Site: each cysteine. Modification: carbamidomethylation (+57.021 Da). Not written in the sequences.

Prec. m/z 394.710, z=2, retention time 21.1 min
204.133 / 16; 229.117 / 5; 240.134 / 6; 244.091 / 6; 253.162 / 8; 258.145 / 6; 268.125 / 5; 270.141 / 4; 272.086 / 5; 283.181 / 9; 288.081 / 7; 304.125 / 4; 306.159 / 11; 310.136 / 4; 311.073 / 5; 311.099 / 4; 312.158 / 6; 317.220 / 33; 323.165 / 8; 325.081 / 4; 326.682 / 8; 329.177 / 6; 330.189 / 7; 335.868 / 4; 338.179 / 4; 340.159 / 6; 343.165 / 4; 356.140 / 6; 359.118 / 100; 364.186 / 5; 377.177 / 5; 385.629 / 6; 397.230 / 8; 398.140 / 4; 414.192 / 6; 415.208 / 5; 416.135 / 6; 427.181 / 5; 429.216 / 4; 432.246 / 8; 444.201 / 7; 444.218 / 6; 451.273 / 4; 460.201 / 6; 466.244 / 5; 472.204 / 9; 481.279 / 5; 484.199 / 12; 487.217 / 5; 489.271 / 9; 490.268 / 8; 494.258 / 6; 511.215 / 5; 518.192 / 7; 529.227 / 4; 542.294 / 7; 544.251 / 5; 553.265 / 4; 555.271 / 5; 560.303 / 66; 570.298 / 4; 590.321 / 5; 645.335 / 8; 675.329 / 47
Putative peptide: LDAGDIGK 99%
Modifications: none; Calculated monoisotopic mass: 787.4076 Da; Bonds covered: 6 of 7; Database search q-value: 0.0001; Protein: M14 peptidase-family protein (CCNA_01036, A0A0H3C6B8); Location: 725-732; Measured neutral mass: 787.405 Da; Residues the ladder does not order: G7-K8
Ion assignments:
y_2 204.13
b_2 229.12
internal DAG 244.09
y_3 317.22
internal DAGD 359.12
y_4 432.25
b_5 472.20
y_5 489.27
y_6-H2O 542.29
y_6 560.30
y_7 675.33

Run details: The sample originates from Caulobacter vibrioides NA1000. The peptides come from proteins digested with trypsin. Tandem mass spectra were obtained on timsTOF Pro.